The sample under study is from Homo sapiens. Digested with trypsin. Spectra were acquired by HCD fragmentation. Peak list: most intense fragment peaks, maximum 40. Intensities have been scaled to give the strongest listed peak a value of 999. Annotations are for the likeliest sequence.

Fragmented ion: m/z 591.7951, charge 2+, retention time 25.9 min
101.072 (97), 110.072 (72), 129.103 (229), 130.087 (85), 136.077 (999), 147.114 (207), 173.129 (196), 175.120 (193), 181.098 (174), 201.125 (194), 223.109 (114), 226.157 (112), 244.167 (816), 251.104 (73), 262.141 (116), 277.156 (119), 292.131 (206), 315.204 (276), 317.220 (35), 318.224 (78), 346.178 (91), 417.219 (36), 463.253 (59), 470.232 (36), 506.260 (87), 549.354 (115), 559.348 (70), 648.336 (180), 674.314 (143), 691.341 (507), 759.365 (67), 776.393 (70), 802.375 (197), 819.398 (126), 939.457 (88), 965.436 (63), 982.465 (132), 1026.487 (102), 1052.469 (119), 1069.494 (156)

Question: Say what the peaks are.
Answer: y1 +K = 147.114; y2 +D = 262.141; y6 = 691.341; y6++ = 346.178; y7 +Q = 819.398; y8 +Y = 982.465; y9 +S = 1069.494; b2 +LS = 201.125; y1-H2O = 129.103; y1-NH3 = 130.087; y6-NH3 = 674.314; y7-NH3 = 802.375; y8-NH3 = 965.436; y9-NH3 = 1052.469; a2 = 173.129; int. SY-CO = 223.109; int. SY = 251.104; int. YQ = 292.131; Imm-Q = 101.072; Imm-Y = 136.077

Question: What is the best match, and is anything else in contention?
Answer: LSYQGQ(+0.98)SRDK, 95%

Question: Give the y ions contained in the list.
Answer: y1, y2, y6, y7, y8 and y9.

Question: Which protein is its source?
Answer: Specifically androgen-regulated gene protein (SARG, Q9BW04), residues 559 to 568.